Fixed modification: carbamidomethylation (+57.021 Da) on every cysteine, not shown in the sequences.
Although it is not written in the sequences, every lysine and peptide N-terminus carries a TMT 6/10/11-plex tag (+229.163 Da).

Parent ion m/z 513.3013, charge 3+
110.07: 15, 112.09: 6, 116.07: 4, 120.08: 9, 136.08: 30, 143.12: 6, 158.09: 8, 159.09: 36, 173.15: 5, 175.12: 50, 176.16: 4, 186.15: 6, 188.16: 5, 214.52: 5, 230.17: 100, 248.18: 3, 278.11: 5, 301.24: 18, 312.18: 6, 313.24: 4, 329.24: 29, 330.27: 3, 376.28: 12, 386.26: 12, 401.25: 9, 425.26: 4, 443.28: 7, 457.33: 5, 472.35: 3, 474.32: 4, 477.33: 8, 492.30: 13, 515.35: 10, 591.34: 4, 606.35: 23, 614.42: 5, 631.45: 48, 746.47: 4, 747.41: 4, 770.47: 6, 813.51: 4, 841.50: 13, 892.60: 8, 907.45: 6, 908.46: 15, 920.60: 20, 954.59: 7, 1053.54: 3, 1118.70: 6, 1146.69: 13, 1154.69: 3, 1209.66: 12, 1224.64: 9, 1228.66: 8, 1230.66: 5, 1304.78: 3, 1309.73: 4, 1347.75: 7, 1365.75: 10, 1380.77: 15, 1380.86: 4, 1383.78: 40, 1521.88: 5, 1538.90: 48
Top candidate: VYNWDVKR (prob. 99%)
Monoisotopic mass: 1536.8818 Da; Precursor mass error: +0.1 ppm; Explained intensity: 49%; Cleavages seen: 6 of 7; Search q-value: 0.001; Protein's organism: Homo sapiens; Neutral mass: 1536.882 Da
Peak annotations: 112.09 = R-NH3 immonium, 136.08 = Y immonium, 158.09 = y1-NH3, 159.09 = W immonium, 175.12 = y1, 230.17 = cleaved tag, 301.24 = a1, 329.24 = b1, 492.30 = b2, 515.35 = y2-NH3, 606.35 = b3, 614.42 = y3-NH3, 631.45 = y3, 746.47 = y4, 907.45 = b5, 1209.66 = y7

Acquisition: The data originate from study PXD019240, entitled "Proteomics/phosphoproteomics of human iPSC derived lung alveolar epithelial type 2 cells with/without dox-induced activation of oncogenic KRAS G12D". Organism(s): Homo sapiens. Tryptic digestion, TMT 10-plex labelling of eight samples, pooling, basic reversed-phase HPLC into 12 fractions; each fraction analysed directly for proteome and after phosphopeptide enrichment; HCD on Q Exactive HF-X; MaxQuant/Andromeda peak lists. Conditions of this sample: strain: iPSC line with NKX2-1 GFP and SFTPC tdTomato reporters; material: iPSC-derived alveolar epithelial type 2 cells; genotype: doxycycline-inducible KRAS G12D in AAVS1; extract: whole proteome; tmt mix: doxycycline vs vehicle. Proteins were proteolysed with trypsin. Data acquired on Q Exactive HF-X. The peak lists were processed by MaxQuant, which moves fragments of known charge to their 1+ m/z.